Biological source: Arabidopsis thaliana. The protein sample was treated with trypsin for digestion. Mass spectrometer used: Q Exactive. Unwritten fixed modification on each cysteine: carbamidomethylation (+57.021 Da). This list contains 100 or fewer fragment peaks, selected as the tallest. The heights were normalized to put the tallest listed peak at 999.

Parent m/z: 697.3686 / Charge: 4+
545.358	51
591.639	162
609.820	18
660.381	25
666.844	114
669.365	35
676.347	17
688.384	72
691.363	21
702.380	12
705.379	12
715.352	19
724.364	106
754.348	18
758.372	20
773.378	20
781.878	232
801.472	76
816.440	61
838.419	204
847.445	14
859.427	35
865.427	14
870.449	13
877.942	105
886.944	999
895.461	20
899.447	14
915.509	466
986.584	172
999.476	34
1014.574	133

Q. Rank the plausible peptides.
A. VFVRADLNVPLDDNQTITDDTRIR, 99%

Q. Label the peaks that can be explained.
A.
| m/z | ion |
|---|---|
| 545.358 | y4 |
| 660.381 | y5 |
| 609.820 | y10++ |
| 666.844 | y11++ |
| 724.364 | y12++ |
| 781.878 | y13++ |
| 838.419 | y14++ |
| 886.944 | y15++ |
| 591.639 | y15+++ |
| 847.445 | y22+++ |
| 688.384 | b6 |
| 801.472 | b7 |
| 915.509 | b8 |
| 1014.574 | b9 |
| 899.447 | b16++ |
| 758.372 | y6-NH3 |
| 859.427 | y7-NH3 |
| 715.352 | y12-H2O++ |
| 773.378 | y13-NH3++ |
| 877.942 | y15-H2O++ |
| 986.584 | a9 |

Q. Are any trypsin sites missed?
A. n = 2; after R4 and R22.

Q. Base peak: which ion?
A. Peak at m/z 886.944, assigned y15++: the last 15 residues (PLDDNQTITDDTRIR), charge 2+.

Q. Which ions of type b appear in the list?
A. b6, b7, b8, b9 and b16.

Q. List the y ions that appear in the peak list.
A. y4, y5, y10, y11, y12, y13, y14, y15 and y22.